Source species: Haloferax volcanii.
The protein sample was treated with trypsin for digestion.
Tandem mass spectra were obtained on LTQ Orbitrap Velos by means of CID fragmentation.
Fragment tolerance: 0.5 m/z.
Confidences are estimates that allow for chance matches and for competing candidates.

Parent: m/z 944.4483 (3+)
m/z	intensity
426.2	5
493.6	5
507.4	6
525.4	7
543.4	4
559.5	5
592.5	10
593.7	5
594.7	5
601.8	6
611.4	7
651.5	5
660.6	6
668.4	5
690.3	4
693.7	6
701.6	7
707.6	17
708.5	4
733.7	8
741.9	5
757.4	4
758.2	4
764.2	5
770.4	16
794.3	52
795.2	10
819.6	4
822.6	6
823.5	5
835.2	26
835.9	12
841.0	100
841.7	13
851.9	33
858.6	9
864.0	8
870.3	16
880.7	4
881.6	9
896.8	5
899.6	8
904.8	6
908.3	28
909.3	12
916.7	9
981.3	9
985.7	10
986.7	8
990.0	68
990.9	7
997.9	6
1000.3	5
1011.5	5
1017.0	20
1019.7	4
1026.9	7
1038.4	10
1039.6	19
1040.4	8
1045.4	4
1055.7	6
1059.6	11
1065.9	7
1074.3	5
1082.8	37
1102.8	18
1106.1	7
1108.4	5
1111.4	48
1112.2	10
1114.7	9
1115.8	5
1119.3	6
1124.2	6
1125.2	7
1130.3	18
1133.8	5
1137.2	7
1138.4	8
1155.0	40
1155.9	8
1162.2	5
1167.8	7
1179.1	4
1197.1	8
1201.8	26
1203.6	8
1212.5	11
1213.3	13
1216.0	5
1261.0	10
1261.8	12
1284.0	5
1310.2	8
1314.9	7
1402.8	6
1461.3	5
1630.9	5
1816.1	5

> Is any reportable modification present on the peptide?
Yes, namely cyclisation to pyroglutamate on the N-terminus.

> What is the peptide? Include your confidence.
[Gln->pyro-Glu]-QLSPDSGSVYLDGKSISEYDDKAFAR
Reliability: high

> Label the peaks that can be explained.
| m/z | ion |
|---|---|
| 592.5 | y5 |
| 707.6 | y6 |
| 822.6 | y7 |
| 985.7 | y8 |
| 1114.7 | y9 |
| 1201.8 | y10 |
| 1314.9 | y11 |
| 701.6 | y12++ |
| 794.3 | y14++ |
| 851.9 | y15++ |
| 908.3 | y16++ |
| 1082.8 | y19++ |
| 1111.4 | y20++ |
| 1155.0 | y21++ |
| 770.4 | y21+++ |
| 1212.5 | y22++ |
| 1261.0 | y23++ |
| 841.0 | y23+++ |
| 611.4 | b6 |
| 668.4 | b7 |
| 1630.9 | b16 |
| 507.4 | b5-NH3 |
| 651.5 | b7-NH3 |
| 593.7 | y5 M+1 |
| 708.5 | y6 M+1 |
| 986.7 | y8 M+1 |
| 1115.8 | y9 M+1 |

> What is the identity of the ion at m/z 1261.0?
Ion: y23++. m/z: 1261.0. Corresponds to the last 23 residues (PDSGSVYLDGKSISEYDDKAFAR), charge 2+.

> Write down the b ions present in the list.
b6, b7 and b16.

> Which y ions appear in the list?
y5, y6, y7, y8, y9, y10, y11, y12, y14, y15, y16, y19, y20, y21, y22 and y23.